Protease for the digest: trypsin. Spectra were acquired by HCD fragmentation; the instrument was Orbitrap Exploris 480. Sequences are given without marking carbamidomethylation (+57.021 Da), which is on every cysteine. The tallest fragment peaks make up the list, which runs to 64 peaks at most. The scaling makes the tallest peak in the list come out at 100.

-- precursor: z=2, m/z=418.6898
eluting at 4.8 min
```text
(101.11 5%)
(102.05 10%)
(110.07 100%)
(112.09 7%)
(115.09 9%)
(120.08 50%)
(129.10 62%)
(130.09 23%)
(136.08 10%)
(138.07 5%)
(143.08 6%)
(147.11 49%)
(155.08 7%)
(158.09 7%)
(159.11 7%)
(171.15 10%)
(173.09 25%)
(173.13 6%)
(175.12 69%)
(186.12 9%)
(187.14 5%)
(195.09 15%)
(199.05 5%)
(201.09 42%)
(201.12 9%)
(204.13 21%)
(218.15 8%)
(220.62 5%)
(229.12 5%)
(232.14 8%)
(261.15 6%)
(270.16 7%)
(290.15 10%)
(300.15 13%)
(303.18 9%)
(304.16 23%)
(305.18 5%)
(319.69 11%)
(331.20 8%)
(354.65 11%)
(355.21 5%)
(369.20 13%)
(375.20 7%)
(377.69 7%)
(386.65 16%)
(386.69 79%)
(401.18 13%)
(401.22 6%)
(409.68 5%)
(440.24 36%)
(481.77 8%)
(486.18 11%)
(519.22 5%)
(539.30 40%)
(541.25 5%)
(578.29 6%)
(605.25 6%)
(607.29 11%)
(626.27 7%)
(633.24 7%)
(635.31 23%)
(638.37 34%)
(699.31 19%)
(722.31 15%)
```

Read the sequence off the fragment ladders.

At charge 2+, a precursor m/z of 418.6898 gives a neutral mass of 835.365 Da.

y ladder from the C-terminus, baseline water + proton = 19.018:
y1 147.11: +128.09 = K
y2 204.13: +57.02 = G
y(n) 699.31: +495.18 = residues not identified by this step
Last y ion to whole peptide (MH+): 137.06 = H

b series, read from the N-terminus, beginning at a proton (1.007):
b2 195.09: +194.08 = a mass that would fit G + H
b(n) 486.18: +291.09 = a mass that would fit C(+57.02) + M
b(n) 633.24: +147.06 = F
Last b -> MH+ - H2O (whole peptide): 185.12 = a mass that would fit G + K

Joining the ladders at b 195.09 and y 699.31: 57.02 = G

Putting the steps together: HG(291.09 Da)FGK. This is not a full sequence.

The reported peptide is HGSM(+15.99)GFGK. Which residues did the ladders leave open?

291.09: SM(+15.99)G, 291.089 by calculation
The peptide's calculated mass is 835.365 Da.

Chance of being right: 99%
Ion assignments: 101.11 -> K immonium; 110.07 -> H immonium; 120.08 -> F immonium; 129.10 -> y1-H2O; 130.09 -> y1-NH3; 147.11 -> y1; 186.12 -> y2-H2O; 195.09 -> b2; 204.13 -> y2; 386.69 -> parent-CH4SO++; 409.68 -> parent-H2O++; 486.18 -> b5; 578.29 -> y6-CH4SO; 605.25 -> a6; 626.27 -> b7-CH4SO; 633.24 -> b6; 635.31 -> y7-CH4SO; 699.31 -> y7